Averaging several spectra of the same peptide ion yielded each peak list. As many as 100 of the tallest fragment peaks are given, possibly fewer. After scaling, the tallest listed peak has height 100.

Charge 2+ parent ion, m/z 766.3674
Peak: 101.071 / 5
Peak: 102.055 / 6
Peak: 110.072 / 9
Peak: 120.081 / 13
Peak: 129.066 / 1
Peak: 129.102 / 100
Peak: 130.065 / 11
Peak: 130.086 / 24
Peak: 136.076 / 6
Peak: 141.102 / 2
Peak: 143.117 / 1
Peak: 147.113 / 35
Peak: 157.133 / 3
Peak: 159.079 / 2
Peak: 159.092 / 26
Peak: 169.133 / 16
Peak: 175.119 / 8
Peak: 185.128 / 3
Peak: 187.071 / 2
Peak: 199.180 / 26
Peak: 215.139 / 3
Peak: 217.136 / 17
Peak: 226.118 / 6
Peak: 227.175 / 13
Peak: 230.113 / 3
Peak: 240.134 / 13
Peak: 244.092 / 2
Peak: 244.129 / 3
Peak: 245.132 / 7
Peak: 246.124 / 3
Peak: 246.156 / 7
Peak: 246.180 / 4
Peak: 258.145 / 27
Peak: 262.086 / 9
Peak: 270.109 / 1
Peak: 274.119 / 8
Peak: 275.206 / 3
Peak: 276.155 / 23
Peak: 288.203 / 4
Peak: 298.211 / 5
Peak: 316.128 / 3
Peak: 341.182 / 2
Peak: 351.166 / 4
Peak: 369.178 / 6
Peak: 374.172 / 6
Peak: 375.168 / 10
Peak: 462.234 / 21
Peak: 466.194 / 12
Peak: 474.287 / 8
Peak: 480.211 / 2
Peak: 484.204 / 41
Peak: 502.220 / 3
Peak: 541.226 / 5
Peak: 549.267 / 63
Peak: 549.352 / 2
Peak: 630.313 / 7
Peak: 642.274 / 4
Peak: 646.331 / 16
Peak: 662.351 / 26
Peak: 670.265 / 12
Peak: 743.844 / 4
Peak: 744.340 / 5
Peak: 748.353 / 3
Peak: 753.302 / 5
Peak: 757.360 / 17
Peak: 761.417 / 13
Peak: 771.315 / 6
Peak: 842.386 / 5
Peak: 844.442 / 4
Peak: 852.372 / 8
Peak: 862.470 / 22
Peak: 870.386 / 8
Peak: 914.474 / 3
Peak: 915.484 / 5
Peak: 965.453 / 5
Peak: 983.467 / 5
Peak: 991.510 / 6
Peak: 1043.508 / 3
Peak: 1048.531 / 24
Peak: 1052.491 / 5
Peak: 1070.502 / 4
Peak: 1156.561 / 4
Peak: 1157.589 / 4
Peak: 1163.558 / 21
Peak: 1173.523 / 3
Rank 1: E[Glu->pyro-Glu]EKDGETVISWEK (0.99)
Chemical formula: C67H102N16O25
Matched intensity: 69%
Bond coverage: 11 of 12
From protein: Chaperone protein HtpG (htpG, P0A6Z3)
Protein's organism: Escherichia coli
Stretches of unproven order: E1-E2
Fragment matches:
m/z 102.055: immonium E
m/z 129.102: y1-H2O
m/z 130.086: y1-NH3
m/z 147.113: y1
m/z 159.079: int GE-CO
m/z 159.092: immonium W
m/z 187.071: int GE
m/z 244.129: int KD
m/z 246.124: int SW-CO
m/z 258.145: y2-H2O
m/z 274.119: int SW
m/z 276.155: y2
m/z 316.128: int WE
m/z 341.182: a3
m/z 351.166: b3-H2O
m/z 369.178: b3
m/z 462.234: y3
m/z 466.194: b4-H2O
m/z 484.204: b4
m/z 541.226: b5
m/z 549.267: y4
m/z 642.274: a6
m/z 646.331: y11++
m/z 662.351: y5
m/z 670.265: b6
m/z 753.302: b7-H2O
m/z 757.360: prec-H2O++
m/z 761.417: y6
m/z 771.315: b7
m/z 842.386: a8
m/z 852.372: b8-H2O
m/z 862.470: y7
m/z 870.386: b8
m/z 965.453: b9-H2O
m/z 983.467: b9
m/z 991.510: y8
m/z 1048.531: y9
m/z 1052.491: b10-H2O
m/z 1070.502: b10
m/z 1163.558: y10

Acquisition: Organism: Escherichia coli. The technique used to fragment the peptides was HCD.